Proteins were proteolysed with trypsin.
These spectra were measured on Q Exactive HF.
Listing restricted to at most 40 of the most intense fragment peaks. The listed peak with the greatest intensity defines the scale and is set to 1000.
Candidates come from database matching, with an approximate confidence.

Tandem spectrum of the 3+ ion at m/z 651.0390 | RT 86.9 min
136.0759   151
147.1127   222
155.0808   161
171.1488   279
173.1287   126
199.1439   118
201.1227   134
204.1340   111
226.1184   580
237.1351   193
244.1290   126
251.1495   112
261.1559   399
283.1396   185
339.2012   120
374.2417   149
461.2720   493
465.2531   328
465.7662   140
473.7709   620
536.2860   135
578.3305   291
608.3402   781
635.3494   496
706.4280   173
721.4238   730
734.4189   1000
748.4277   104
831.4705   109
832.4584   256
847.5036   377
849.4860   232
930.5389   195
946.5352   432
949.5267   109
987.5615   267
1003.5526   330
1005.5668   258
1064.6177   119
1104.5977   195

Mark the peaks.
y1 147.1127; int. GP 155.0808; a2 171.1488; int. SL-28 173.1287; b2 199.1439; int. SL 201.1227; int. PQ 226.1184; y2-17 244.1290; int. HL 251.1495; y2 261.1559; int. GPQ 283.1396; int. PQL 339.2012; y3 374.2417; y4 461.2720; y8^2+ 473.7709; b5 578.3305; y5 608.3402; b6 635.3494; a7 706.4280; y6 721.4238; b7 734.4189; y7-18 831.4705; y7-17 832.4584; b8 847.5036; y7 849.4860; b9-18 930.5389; y8 946.5352; b10-18 987.5615; y9 1003.5526; b10 1005.5668; y10 1104.5977

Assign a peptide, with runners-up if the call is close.
  VVEHLGVLTGPQLFSLNK: 0.99

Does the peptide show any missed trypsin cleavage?
It has none.

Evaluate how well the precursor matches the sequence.
Error in ppm: +0.7 (calculated m/z 651.0386).

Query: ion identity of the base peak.
The m/z 734.4189 peak is b7, meaning the first 7 residues (VVEHLGV), charge 1+.

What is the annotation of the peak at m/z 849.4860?
mz=849.4860; ion=y7; description=the last 7 residues (QLFSLNK), charge 1+